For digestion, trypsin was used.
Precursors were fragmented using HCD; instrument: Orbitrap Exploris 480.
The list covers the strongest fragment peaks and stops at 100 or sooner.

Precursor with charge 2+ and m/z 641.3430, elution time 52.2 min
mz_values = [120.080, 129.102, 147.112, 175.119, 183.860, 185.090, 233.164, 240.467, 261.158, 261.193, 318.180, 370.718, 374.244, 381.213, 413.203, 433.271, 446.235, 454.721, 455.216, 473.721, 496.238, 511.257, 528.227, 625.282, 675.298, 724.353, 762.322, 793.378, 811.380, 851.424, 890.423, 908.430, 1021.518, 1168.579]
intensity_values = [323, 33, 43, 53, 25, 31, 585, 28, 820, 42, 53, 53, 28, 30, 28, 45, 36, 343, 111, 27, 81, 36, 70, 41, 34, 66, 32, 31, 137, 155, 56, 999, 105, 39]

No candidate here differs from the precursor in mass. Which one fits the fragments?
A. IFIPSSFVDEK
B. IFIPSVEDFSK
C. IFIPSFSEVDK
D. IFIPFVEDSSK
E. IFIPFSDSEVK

Answer: B (IFIPSVEDFSK).

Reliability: confident
Fragment assignments: y1 147.11, y3 381.21, y4 496.24, y5 625.28, y6 724.35, y7 811.38, y8 908.43, y8(2+) 454.72, y9 1021.52, y9(2+) 511.26, y10 1168.58, b2 261.16, b3 374.24, y1-18 129.10, y7-18 793.38, y8-18 890.42, a2 233.16, internal PS 185.09, internal PSVE 413.20, internal PSVED 528.23, internal PSVEDF 675.30, F immonium 120.08